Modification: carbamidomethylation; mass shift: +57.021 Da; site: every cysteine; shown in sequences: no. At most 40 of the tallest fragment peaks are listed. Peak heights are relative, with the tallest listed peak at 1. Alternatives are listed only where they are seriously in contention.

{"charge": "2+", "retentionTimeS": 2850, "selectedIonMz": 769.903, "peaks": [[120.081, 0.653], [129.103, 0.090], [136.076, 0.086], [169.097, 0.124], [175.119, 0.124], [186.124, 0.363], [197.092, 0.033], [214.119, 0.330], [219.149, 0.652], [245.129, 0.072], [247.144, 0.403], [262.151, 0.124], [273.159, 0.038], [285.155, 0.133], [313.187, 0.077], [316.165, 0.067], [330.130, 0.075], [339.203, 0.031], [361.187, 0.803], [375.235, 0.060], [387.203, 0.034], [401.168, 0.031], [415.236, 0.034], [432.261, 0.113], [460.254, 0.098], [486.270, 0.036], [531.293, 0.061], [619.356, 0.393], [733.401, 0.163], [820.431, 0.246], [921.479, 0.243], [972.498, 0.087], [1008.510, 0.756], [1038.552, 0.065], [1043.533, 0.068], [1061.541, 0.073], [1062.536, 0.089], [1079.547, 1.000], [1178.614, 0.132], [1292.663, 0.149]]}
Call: FVNVASTSNPFLSR
Confidence in the match: 99%
Mods: none; Chemical formula: C69H107N19O21; Calculated mass: 1537.7889 Da; Explained intensity: 89%; Bonds covered: 11 of 13; Protein: Carbonic anhydrase-related protein 11 (CA11, O75493); Organism: Homo sapiens; Precursor neutral mass: 1537.791 Da
Peak labels: 1079.547 y10, 361.187 b3, 1008.510 y9, 120.081 immonium F, 219.149 a2, 247.144 b2, 619.356 y5, 186.124 internal VN-CO, 214.119 internal VN, 820.431 y7, 921.479 y8, 733.401 y6, 1292.663 y12, 285.155 internal NVA, 1178.614 y11, 175.119 y1, 262.151 y2, 432.261 a4, 460.254 b4, 1062.536 y10-H2O isotope, 313.187 internal VNV, 1061.541 y10-H2O, 245.129 internal PF, 531.293 b5, 375.235 y3

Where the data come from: The origin of the sample is Homo sapiens. Fragmentation = HCD.